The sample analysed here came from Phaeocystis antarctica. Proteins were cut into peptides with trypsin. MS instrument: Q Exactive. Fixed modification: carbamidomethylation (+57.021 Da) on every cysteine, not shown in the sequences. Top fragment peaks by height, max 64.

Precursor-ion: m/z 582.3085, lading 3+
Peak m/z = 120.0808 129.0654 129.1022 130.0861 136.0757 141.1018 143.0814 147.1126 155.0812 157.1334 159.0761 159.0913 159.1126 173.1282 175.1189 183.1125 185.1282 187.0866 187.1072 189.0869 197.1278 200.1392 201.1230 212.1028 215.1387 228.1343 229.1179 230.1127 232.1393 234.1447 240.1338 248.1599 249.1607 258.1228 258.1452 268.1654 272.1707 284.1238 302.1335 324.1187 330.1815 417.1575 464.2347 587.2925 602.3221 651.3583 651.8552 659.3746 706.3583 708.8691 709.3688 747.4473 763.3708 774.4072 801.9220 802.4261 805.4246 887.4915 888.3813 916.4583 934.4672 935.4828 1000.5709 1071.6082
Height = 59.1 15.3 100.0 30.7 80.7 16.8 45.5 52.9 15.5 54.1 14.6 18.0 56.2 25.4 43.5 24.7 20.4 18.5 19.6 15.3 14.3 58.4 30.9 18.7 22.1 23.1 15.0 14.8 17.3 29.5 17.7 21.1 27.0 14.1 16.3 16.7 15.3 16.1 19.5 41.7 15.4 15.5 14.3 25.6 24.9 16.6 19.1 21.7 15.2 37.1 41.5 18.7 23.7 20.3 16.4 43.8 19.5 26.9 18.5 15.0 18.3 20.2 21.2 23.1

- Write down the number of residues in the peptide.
  16 residues in total.

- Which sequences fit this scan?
  AASVDTEAILDREVQK
Probability correct: 99%
Other contenders: none

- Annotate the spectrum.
  y1-H2O: 129.1022
y1-NH3: 130.0861
b2: 143.0814
y1: 147.1126
b3-H2O: 212.1028
b3: 230.1127
y2-NH3: 258.1452
int SVD-H2O: 284.1238
int SVD: 302.1335
int DTEA: 417.1575
y11(2+): 651.3583
y11(2+)+i: 651.8552
y5: 659.3746
y12(2+): 708.8691
y12(2+)+i: 709.3688
y6: 774.4072
y14(2+): 801.9220
y7: 887.4915
y8: 1000.5709
y9: 1071.6082

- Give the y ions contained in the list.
  y1, y5, y6, y7, y8, y9, y11, y12 and y14.

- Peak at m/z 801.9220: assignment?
  m/z: 801.9220 | Ion: y14(2+) | Description: the last 14 residues (SVDTEAILDREVQK), charge 2+

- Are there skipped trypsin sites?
  Missed sites: 1, after R12.

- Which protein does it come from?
  Peptidase M41 domain-containing protein (PANT1444_LOCUS16446, A0A7S0F2N5), residues 61 to 76.